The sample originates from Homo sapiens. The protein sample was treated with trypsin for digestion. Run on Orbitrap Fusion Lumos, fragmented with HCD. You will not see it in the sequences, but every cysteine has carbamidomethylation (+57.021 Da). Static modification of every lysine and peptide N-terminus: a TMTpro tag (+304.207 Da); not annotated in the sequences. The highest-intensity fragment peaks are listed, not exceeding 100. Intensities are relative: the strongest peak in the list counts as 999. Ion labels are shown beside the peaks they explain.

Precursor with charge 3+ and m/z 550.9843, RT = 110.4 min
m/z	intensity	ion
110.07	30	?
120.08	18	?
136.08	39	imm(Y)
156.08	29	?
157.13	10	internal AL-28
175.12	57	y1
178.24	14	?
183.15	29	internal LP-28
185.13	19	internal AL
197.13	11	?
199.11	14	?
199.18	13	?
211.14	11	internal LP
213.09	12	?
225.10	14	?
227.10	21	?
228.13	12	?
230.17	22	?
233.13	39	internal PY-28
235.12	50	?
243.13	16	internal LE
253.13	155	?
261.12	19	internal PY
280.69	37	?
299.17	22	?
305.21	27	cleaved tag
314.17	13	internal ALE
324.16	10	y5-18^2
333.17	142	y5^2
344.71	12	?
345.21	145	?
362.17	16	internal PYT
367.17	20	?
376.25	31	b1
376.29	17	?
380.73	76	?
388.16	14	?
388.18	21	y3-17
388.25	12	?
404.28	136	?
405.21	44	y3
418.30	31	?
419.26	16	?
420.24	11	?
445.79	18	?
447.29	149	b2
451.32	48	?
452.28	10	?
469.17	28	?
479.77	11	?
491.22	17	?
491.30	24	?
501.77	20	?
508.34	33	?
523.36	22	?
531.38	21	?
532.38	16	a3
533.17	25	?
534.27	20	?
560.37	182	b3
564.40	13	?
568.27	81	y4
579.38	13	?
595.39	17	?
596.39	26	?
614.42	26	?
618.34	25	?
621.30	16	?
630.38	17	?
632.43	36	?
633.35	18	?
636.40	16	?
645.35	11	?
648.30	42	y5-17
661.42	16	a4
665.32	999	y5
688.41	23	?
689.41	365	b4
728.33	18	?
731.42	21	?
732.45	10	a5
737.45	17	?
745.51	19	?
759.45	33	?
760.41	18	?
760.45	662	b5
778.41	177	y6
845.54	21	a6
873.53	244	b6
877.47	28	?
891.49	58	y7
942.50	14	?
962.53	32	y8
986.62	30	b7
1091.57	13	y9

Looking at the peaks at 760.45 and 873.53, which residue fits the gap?
The separation is 113.08, consistent with leucine or isoleucine (L/I) at residue mass 113.08.

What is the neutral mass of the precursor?
That works out to 1649.931 Da: (m/z − 1.00728) × 3.

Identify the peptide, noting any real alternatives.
{"AALEALLPYTER": "99%"}

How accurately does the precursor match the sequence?
The theoretical value, m/z 550.9844, yields a relative error of -0.1 ppm.

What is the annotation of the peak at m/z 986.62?
mz=986.62; ion=b7; description=the first 7 residues (AALEALL), charge 1+